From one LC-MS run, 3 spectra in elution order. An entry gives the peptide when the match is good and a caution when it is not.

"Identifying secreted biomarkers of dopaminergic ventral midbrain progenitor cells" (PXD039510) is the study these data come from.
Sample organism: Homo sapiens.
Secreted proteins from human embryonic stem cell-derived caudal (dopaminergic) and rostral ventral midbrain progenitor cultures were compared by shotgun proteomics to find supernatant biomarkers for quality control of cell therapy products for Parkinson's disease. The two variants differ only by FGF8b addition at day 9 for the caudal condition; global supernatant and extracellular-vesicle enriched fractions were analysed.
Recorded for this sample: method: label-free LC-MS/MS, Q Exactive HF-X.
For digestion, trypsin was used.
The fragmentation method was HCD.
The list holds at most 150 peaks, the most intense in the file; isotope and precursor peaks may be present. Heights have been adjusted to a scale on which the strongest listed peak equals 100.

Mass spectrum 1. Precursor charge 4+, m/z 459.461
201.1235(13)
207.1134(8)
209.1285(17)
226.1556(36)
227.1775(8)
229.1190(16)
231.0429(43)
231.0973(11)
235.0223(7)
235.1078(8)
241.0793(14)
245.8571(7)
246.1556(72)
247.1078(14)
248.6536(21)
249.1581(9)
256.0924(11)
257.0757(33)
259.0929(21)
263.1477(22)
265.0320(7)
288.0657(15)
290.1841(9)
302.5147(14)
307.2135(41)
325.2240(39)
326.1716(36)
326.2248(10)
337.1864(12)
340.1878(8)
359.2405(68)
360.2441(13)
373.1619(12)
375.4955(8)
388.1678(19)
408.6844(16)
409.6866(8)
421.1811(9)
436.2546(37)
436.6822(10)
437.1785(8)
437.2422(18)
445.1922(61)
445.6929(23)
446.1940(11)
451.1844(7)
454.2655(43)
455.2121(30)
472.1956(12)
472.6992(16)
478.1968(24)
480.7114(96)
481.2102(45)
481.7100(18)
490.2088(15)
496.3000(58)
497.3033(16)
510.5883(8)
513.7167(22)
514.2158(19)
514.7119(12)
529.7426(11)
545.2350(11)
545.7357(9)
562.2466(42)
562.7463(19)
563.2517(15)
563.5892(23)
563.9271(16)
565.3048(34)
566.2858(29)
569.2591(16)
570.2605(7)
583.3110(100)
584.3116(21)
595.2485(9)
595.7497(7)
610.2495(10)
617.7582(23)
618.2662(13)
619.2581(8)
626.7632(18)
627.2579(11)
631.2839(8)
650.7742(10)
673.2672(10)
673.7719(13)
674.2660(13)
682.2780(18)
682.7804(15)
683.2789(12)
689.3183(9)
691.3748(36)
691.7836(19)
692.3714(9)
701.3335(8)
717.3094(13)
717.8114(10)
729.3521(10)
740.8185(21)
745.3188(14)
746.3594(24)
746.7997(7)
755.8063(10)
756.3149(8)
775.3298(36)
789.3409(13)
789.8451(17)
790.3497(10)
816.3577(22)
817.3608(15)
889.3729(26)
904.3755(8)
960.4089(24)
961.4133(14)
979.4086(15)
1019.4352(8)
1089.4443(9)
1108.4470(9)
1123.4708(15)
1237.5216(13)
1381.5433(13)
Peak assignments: 209.1285 b2-NH3; 226.1556 b2; 246.1556 y2; 248.6536 y4^2; 249.1581 y4^2 13C; 307.2135 b3-H2O; 325.2240 b3; 326.1716 int(PVE); 326.2248 b3 13C; 359.2405 y3; 360.2441 y3 13C; 436.2546 b4-H2O; 437.2422 b4-NH3; 454.2655 b4; 455.2121 int(PVEE); 478.1968 int(EYAN); 496.3000 y4; 497.3033 y4 13C; 545.2350 y7^2; 545.7357 y7^2 13C; 565.3048 b5-H2O; 566.2858 b5-NH3; 583.3110 b5; 584.3116 b5 13C; 626.7632 y8^2; 682.2780 y9-H2O^2; 682.7804 y9-H2O^2 13C; 683.2789 y9-H2O^2 13C2; 689.3183 int(PVEEYA); 729.3521 b6-NH3; 746.7997 y10-H2O^2; 755.8063 y10^2; 756.3149 y10^2 13C; 904.3755 y5
Best candidate: KPVEEYANC[+305.0682]HLAR (0.90)
Cleavages seen: 9 of 12
Organism: Homo sapiens
Order taken from the database: K1-P2, A7-N8, A12-R13

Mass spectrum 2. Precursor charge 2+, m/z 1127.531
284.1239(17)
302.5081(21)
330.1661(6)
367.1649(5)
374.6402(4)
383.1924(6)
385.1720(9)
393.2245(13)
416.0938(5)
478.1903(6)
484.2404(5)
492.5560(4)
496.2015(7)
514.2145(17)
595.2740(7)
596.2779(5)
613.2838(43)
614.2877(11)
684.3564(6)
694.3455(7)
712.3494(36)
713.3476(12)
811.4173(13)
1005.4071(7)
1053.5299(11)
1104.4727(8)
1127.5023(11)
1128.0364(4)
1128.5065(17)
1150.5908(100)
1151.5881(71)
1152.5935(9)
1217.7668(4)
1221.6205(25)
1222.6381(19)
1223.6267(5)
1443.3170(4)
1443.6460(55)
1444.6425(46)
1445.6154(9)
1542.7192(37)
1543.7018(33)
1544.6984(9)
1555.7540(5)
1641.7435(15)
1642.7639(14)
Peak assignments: 284.1239 int(PAD); 330.1661 int(TEV); 383.1924 b4; 385.1720 int(PADT); 393.2245 y3; 484.2404 b5; 514.2145 int(PADTE); 595.2740 b6-H2O; 596.2779 b6-H2O 13C; 613.2838 b6; 614.2877 b6 13C; 684.3564 a7; 694.3455 b7-H2O; 712.3494 b7; 713.3476 b7 13C; 811.4173 b8; 1053.5299 y9; 1104.4727 b10; 1150.5908 y10; 1151.5881 y10 13C; 1152.5935 y10 13C2; 1221.6205 y11; 1443.6460 y12; 1444.6425 y12 13C; 1542.7192 y13
Best candidate: VPADTEVVC[+119.0041]APPTAYIDFAR (0.40)

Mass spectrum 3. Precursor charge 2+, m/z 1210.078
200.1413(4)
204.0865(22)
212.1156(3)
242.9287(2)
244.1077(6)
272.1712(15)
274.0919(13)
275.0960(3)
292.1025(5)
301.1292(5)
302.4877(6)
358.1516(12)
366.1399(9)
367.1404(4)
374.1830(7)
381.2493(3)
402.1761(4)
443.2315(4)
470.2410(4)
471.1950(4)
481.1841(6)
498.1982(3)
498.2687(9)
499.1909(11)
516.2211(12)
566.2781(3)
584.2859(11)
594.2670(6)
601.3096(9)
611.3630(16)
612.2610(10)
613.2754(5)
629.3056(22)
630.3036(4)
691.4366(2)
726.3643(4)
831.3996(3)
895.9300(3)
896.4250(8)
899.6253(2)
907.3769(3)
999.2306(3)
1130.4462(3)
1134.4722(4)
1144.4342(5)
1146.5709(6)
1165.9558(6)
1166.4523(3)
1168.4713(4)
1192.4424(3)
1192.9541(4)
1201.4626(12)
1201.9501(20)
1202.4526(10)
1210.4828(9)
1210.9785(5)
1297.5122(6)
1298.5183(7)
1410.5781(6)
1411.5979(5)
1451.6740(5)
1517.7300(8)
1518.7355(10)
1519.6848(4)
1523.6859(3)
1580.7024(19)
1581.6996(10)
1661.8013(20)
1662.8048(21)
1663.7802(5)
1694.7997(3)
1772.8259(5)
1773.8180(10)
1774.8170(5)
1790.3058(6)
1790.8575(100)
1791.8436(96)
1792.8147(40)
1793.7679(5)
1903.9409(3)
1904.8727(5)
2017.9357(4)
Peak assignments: 244.1077 int(GW); 272.1712 y2; 301.1292 int(WN); 358.1516 int(GWN); 374.1830 a4; 381.2493 int(IPIG); 402.1761 b4; 498.2687 y4; 499.1909 b5-NH3; 516.2211 b5; 601.3096 a6; 611.3630 y5; 629.3056 b6; 630.3036 b6 13C; 726.3643 b7; 895.9300 y13^2; 1134.4722 y7; 1297.5122 y8; 1298.5183 y8 13C; 1410.5781 y9; 1523.6859 y10; 1580.7024 y11; 1581.6996 y11 13C; 1772.8259 y13-H2O; 1773.8180 y13-NH3; 1774.8170 y13-NH3 13C; 1790.8575 y13; 1903.9409 y14; 1904.8727 b15-NH3; 2017.9357 y15
Best candidate: SAGWNIPIGLLYC[+305.0682]DLPEPR (0.85)
Cleavages seen: 12 of 18
Organism: Homo sapiens
Order taken from the database: S1-W4, C13-D14, P16-E17, P18-R19